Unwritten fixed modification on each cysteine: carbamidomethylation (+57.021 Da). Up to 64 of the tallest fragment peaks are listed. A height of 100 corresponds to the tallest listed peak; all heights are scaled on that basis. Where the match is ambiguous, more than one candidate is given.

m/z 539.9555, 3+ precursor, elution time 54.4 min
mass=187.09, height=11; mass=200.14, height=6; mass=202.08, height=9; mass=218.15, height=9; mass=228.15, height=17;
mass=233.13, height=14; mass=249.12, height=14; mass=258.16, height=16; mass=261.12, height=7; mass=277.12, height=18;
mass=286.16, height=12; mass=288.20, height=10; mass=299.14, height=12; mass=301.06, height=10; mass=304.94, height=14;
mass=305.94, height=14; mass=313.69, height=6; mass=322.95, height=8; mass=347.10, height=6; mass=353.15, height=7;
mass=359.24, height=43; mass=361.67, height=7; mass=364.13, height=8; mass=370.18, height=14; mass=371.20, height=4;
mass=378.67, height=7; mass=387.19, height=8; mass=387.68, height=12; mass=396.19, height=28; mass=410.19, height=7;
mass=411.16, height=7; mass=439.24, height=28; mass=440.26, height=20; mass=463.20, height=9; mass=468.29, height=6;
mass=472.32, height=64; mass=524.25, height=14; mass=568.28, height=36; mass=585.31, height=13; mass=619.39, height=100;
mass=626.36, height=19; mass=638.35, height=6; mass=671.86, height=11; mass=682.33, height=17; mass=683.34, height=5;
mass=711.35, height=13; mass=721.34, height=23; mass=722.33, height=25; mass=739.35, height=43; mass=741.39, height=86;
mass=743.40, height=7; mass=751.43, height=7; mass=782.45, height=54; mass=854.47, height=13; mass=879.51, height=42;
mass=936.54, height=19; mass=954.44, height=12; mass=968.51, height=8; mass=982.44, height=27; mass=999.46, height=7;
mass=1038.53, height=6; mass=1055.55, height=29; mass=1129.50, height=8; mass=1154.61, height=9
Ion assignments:
288.20,y(2)+ +LR
359.24,y(3)+ +A
472.32,y(4)+ +L
619.39,y(5)+ +F
782.45,y(6)+ +Y
879.51,y(7)+ +P
440.26,y(7)++
936.54,y(8)+ +G
228.15,b(2)+ +RA
439.24,b(4)+ +PN
568.28,b(5)+ +E
682.33,b(6)+ +N
739.35,b(7)+ +G
370.18,b(7)++
999.46,b(9)+ +PY
721.34,b(7)-H2O+
722.33,b(7)-NH3+
361.67,b(7)-NH3++
410.19,b(8)-NH3++
982.44,b(9)-NH3+
1129.50,b(10)-NH3+
711.35,a(7)+
233.13,int. PY-CO
261.12,int. PY
Best match: RAPNENGPYFLALR, probability 0.99
PTMs: none
Molecular formula: C73H112N22O20
Mass error: +1.4 ppm
Matched intensity: 56%
Bonds covered: 10 of 13
Organism: Homo sapiens
Measured neutral mass: 1616.845 Da
Order not shown by the fragments: R1-A2, P3-N4, L13-R14

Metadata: The biological material was derived from Homo sapiens. Experimental condition: material: exosomes (extracellular vesicles) from AML blasts; clinical group: acute myeloid leukemia; method: LC-MS/MS, Q Exactive. The sample was digested using trypsin. The fragmentation method was HCD.